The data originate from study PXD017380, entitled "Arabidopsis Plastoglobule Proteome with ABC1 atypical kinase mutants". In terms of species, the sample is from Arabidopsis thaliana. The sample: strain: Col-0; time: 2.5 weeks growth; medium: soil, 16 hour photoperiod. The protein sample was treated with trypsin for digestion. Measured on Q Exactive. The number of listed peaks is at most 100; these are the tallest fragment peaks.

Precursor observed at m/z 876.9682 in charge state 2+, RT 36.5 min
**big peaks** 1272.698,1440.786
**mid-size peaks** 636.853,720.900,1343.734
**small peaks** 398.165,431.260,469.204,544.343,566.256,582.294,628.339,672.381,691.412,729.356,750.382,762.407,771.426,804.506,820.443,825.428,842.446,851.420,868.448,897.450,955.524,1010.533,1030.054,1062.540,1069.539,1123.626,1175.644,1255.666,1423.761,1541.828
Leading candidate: NPTPAPNE(+57.02)ALFLLNGK
Confidence in the match: 70%
Runners-up: something else [30%]
Observed mass: 1751.922 Da
Interpreted peaks: 398.165 (internal-PNE(+57.02)), 431.260 (y4), 469.204 (internal-APNE(+57.02)), 544.343 (y5), 566.256 (internal-PAPNE(+57.02)), 582.294 (internal-PNE(+57.02)AL), 628.339 (y11-NH3^2), 636.853 (y11^2), 672.381 (y12^2), 691.412 (y6), 720.900 (y13^2), 729.356 (internal-PNE(+57.02)ALF), 762.407 (y14-H2O^2), 771.426 (y14^2), 804.506 (y7), 868.448 (precursor-NH3^2), 1062.540 (b10), 1175.644 (y10), 1255.666 (y11-NH3), 1272.698 (y11), 1343.734 (y12), 1423.761 (y13-NH3), 1440.786 (y13), 1541.828 (y14)